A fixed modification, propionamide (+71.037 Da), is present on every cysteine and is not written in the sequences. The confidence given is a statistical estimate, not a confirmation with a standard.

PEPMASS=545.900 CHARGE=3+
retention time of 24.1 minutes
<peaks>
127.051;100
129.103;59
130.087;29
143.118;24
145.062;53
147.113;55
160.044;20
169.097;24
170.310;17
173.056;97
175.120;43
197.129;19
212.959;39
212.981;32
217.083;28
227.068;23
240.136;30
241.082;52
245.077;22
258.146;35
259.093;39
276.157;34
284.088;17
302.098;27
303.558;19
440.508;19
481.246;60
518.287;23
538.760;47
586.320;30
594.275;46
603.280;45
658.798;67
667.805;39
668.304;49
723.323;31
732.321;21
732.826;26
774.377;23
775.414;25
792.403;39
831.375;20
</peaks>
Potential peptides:
1. GDEEEDGEEKLEEK (confidence 99%)
PTMs: none | Monoisotopic mass: 1634.6795 Da | Source protein: Calnexin (CANX, A7Z066) | Position in protein: 539-552 | Species: Bos taurus | Observed mass: 1634.678 Da
Assigned peaks:
- 129.10: y1-H2O
- 130.09: y1-NH3
- 145.06: a2
- 147.11: y1
- 173.06: b2
- 217.08: internal DE-CO
- 227.07: internal DE-H2O
- 241.08: internal EE-H2O
- 245.08: internal DE
- 258.15: y2-H2O
- 259.09: internal EE
- 276.16: y2
- 284.09: b3-H2O
- 302.10: b3
- 481.25: y8(2+)
- 518.29: y4
- 538.76: y9(2+)
- 594.28: y10-H2O(2+)
- 603.28: y10(2+)
- 658.80: y11-H2O(2+)
- 667.81: y11(2+)
- 668.30: y11(2+) 13C
- 723.32: y12-H2O(2+)
- 732.32: y12(2+)
- 732.83: y12(2+) 13C
- 775.41: y6

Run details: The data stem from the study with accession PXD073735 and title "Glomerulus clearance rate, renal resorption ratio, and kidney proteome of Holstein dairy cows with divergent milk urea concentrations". Species of origin: Bos taurus. Proteins were proteolysed with trypsin. The mass spectrometer used for acquisition was Q Exactive HF.